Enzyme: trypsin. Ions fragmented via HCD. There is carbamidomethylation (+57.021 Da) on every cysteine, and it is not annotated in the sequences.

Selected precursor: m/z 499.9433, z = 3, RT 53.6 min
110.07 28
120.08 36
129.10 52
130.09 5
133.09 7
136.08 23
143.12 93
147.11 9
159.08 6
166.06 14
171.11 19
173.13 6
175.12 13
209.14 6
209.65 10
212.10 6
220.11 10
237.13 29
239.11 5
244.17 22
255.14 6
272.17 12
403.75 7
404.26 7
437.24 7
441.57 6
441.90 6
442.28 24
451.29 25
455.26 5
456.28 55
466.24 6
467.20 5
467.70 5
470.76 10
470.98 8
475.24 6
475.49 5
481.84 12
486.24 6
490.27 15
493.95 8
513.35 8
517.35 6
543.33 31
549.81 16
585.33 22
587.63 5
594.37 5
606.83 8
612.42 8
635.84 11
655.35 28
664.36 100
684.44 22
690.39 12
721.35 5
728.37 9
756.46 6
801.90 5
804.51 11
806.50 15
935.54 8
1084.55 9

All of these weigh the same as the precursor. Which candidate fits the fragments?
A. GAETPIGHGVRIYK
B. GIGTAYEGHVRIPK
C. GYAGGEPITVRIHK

Final answer: B, GIGTAYEGHVRIPK. b and y ions matched to peaks: 1 for A, 12 for B and 1 for C.

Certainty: very high
Peak annotations:
  664.36 y(12)++
  143.12 a(2)+
  129.10 y(1)-H2O+
  237.13 internal HV
  110.07 immonium H
  655.35 y(12)-H2O++
  136.08 immonium Y
  244.17 y(2)+
  585.33 y(10)++
  171.11 b(2)+
  549.81 y(9)++
  806.50 y(7)+
  635.84 y(11)++
  147.11 y(1)+
  935.54 y(8)+
  612.42 y(5)+
  513.35 y(4)+
  493.95 precursor-H2O+++
  403.75 y(7)++
  159.08 internal GT
  209.14 internal HV-CO
  130.09 y(1)-NH3+